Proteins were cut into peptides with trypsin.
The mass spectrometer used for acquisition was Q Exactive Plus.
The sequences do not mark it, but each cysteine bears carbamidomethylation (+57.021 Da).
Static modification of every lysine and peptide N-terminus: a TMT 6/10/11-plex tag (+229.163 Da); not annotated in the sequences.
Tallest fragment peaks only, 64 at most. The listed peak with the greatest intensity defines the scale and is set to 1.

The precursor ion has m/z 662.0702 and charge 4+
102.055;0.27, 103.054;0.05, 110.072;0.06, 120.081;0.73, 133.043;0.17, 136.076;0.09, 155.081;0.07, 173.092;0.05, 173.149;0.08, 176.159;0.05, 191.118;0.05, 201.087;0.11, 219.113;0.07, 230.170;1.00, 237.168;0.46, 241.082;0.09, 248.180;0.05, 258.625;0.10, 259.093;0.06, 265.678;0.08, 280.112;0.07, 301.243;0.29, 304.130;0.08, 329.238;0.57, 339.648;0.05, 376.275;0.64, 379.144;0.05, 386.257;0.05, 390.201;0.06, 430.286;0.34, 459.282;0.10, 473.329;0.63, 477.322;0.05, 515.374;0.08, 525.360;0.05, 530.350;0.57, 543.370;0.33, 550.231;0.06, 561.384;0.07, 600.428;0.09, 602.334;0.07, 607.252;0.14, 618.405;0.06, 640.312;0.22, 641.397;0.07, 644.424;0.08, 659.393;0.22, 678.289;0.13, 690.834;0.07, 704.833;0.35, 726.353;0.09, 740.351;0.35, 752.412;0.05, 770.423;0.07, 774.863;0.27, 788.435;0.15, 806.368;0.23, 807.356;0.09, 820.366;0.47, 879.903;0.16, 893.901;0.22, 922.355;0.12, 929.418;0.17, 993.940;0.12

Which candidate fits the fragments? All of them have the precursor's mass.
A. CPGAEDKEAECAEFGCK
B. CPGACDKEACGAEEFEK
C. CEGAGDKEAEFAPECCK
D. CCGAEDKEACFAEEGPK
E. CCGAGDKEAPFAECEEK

Answer: D, CCGAEDKEACFAEEGPK.

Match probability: 99%
Identified fragments: 102.055 imm E | 120.081 imm F | 133.043 imm C(cam) | 155.081 internal-GP | 173.092 internal-AE-28 | 191.118 internal-FA-28 | 201.087 internal-AE | 219.113 internal-FA | 230.170 intact tag | 237.168 y2^2 | 241.082 internal-EE-18 | 259.093 internal-EE | 265.678 y3^2 | 376.275 y1 | 379.144 internal-ACF | 390.201 b1 | 473.329 y2 | 530.350 y3 | 550.231 b2 | 602.334 internal-EDK | 607.252 b3 | 640.312 b7^2 | 659.393 y4 | 678.289 b4 | 704.833 b8^2 | 740.351 b9^2 | 770.423 y5-18 | 788.435 y5 | 820.366 b10^2 | 893.901 b11^2 | 922.355 b6 | 929.418 b12^2 | 993.940 b13^2